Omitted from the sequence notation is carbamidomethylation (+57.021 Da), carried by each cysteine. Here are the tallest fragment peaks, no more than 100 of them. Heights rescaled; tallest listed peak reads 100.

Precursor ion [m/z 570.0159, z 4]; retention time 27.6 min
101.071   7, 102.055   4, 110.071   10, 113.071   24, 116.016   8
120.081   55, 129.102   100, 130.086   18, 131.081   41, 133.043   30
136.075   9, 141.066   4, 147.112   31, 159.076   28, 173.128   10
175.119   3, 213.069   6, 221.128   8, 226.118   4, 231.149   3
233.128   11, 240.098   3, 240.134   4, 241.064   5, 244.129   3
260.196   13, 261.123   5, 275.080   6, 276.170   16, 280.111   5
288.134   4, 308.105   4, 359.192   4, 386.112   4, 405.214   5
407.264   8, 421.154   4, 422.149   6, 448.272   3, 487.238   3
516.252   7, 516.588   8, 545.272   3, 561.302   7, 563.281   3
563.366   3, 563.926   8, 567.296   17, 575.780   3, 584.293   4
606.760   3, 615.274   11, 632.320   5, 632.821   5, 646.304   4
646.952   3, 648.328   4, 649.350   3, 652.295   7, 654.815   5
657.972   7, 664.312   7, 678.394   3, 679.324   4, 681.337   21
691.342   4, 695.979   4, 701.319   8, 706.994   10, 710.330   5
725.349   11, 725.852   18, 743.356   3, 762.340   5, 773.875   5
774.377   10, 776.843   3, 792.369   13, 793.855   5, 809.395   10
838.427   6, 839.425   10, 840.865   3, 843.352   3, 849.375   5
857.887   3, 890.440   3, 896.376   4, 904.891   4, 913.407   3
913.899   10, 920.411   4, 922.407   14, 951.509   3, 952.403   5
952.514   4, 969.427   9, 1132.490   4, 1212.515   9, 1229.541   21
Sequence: GTFKEQNDKPYCQNCFLK
Estimated confidence: almost certain
Could also be: n/a
Error: -0.4 ppm
Protein match: Paxillin (PXN, P49023)
Residues: 571-588
Protein's organism: Homo sapiens
Order not shown by the fragments: G1-T2, N7-D8
Fragment ions:
- 147.11: y1
- 260.20: y2
- 407.26: y3
- 567.30: y4
- 681.34: y5
- 809.40: y6
- 969.43: y7
- 1132.49: y8
- 1229.54: y9
- 615.27: y9++
- 679.32: y10++
- 793.86: y12++
- 857.89: y13++
- 922.41: y14++
- 657.97: y15+++
- 706.99: y16+++
- 159.08: b2
- 563.28: b5
- 691.34: b6
- 920.41: b8
- 654.82: b11++
- 129.10: y1-H2O
- 130.09: y1-NH3
- 664.31: y5-NH3
- 792.37: y6-NH3
- 952.40: y7-NH3
- 1212.52: y9-NH3
- 606.76: y9-NH3++
- 849.38: y13-NH3++
- 913.41: y14-H2O++
- 913.90: y14-NH3++
- 141.07: b2-H2O
- 288.13: b3-H2O
- 545.27: b5-H2O
- 646.30: b11-NH3++
- 131.08: a2
- 233.13: PY-CO internal
- 244.13: DK internal
- 261.12: PY internal
- 275.08: NC internal
- 276.17: FK internal
- 280.11: CF-CO internal
- 308.11: CF internal
- 405.21: FKE internal
- 421.15: PYC internal
- 422.15: NCF internal
- 101.07: Q immonium
- 102.06: E immonium
- 120.08: F immonium
- 133.04: C(cam) immonium
- 136.08: Y immonium

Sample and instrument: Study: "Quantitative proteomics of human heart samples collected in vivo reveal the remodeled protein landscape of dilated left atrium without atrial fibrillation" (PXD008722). Organism: Homo sapiens. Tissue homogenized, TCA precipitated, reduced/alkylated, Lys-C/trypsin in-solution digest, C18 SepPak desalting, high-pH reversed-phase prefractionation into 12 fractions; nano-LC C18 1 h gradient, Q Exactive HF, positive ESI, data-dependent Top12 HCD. Experimental condition: material: right atrium biopsy; clinical group: mitral valve regurgitation; fraction: 2. Protease used: trypsin. Fragmentation = HCD.